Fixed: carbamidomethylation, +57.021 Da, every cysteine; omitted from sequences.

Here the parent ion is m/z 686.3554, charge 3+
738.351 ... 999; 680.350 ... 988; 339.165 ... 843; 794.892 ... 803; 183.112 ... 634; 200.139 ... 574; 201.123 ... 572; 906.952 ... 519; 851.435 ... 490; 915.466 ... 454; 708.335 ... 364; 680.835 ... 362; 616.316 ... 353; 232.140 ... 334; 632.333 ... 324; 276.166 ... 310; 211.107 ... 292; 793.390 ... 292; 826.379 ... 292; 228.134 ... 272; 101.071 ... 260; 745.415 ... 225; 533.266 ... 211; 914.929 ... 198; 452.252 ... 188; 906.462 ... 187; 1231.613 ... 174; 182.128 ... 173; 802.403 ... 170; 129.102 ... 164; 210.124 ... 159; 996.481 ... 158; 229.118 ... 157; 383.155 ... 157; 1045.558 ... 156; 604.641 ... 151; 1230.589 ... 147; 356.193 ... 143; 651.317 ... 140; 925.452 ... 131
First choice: QVQLIDEGEGDKIVQETR
Estimated confidence: very strong
Alternatives: none close
Modifications: none | Elemental formula: C86H145N25O33 | Error: +0.3 ppm | Cleavages seen: 11 of 17 | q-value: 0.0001 | Source protein: Glutamyl-tRNA(Gln) amidotransferase subunit B, chloroplastic/mitochondrial (GATB, A0A176WMY5) | Measured neutral mass: 2056.044 Da
Peak annotations:
- y(13)^2, 738.35
- p-18^3, 680.35
- b(3)-17, 339.17
- y(14)^2, 794.89
- a(2), 200.14
- internal-ID-28, 201.12
- y(16)-17^2, 906.95
- y(15)^2, 851.44
- y(16)^2, 915.47
- y(12)^2, 680.84
- y(11)^2, 616.32
- y(5), 632.33
- y(2), 276.17
- b(2)-17, 211.11
- b(2), 228.13
- a(1), 101.07
- y(6), 745.42
- y(4), 533.27
- b(4)-17, 452.25
- y(16)-18^2, 906.46
- y(11), 1231.61
- b(2)-18, 210.12
- internal-ID, 229.12
- y(9), 1045.56
- b(3), 356.19

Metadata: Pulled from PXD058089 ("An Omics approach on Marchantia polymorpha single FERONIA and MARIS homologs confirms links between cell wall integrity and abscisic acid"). The sample analysed here came from Marchantia polymorpha. Sample details: run type: fraction series; material: thallus with rhizoids; pooled conditions: Tak-1, Tak-2, Mpfer-1, Mpmri-1; extract: strong cation exchange fractionation; fraction: SCX fraction 6. The sample was digested using trypsin. Run on Q Exactive Plus, fragmented with HCD.